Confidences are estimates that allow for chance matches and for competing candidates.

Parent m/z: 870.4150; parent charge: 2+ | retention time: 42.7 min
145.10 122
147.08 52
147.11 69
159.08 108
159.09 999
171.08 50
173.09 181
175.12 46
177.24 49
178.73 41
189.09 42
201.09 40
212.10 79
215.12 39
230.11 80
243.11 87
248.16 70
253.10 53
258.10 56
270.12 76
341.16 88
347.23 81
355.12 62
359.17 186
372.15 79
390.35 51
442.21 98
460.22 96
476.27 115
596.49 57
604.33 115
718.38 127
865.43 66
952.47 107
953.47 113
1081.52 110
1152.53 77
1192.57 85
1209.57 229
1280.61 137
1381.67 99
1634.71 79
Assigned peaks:
y1 +K: 147.11
y2 +T: 248.16
y3 +V: 347.23
y4 +E: 476.27
y5 +Q: 604.33
y6 +N: 718.38
y7 +F: 865.43
y8 +S: 952.47
y9 +E: 1081.52
y10 +A: 1152.53
y11 +G: 1209.57
y12 +A: 1280.61
y13 +T: 1381.67
b2 +TA: 173.09
b3 +W: 359.17
b4 +T: 460.22
b3-18: 341.16
b4-18: 442.21
a2: 145.10
int(AE): 201.09
int(TAG-18): 212.10
int(TAG): 230.11
int(NQ): 243.11
int(NQE): 372.15
W immonium: 159.09
y8 isotope: 953.47
Candidate: TAWTAGAESFNQEVTK - 0.99
Mods: none; Elemental formula: C76H114N20O27; Monoisotopic mass: 1738.8162 Da; Error: -0.4 ppm; Cleavages seen: 14 of 15; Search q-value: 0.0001

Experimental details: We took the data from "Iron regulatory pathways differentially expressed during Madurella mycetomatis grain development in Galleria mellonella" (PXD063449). Sampled organism(s): Madurella mycetomatis. Experimental condition: strain: MM55; material: mycelia; treatment: iron limitation; time: 7 days; medium: iron-deplete yeast nitrogen base with glucose and glutamine, pH 6.5; extract: SDS lysate, FASP tryptic digest. Digestion was done with trypsin. Tandem mass spectra were obtained on Q Exactive by means of HCD fragmentation.